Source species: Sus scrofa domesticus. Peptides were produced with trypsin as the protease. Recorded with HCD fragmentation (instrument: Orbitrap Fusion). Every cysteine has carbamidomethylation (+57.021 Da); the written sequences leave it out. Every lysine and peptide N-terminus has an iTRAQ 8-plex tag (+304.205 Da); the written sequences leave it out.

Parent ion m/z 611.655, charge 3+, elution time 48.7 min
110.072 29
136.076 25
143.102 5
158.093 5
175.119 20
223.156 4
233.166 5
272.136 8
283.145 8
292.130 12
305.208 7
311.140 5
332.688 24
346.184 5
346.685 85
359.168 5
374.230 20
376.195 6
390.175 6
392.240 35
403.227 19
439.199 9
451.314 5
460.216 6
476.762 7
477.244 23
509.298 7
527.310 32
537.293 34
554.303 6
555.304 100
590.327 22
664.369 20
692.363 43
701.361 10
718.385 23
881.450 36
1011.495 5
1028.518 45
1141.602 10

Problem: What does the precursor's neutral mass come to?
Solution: A neutral mass of 1831.943 Da follows from (m/z − 1.00728) × 3.

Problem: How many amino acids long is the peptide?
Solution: Peptide length = 12 residues.

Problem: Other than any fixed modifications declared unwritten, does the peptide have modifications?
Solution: Nope.

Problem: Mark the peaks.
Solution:
175.119 y1+
376.195 y3+
477.244 y4+
590.327 y5+
718.385 y6+
881.450 y7+
1028.518 y8+
1141.602 y9+
392.240 b1+
555.304 b2+
692.363 b3+
346.685 b3++
403.227 b4++
476.762 b5++
158.093 y1-NH3+
272.136 y2-NH3+
359.168 y3-NH3+
460.216 y4-NH3+
701.361 y6-NH3+
1011.495 y8-NH3+
537.293 b2-H2O+
527.310 a2+
664.369 a3+
283.145 int FY-CO
292.130 int YQ
311.140 int FY
439.199 int FYQ
110.072 imm(H)
136.076 imm(Y)

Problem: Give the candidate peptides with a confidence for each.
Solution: SYHIFYQITSNR, secure

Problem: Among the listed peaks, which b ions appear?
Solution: b1, b2, b3, b4 and b5.

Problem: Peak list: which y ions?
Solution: y1, y3, y4, y5, y6, y7, y8 and y9.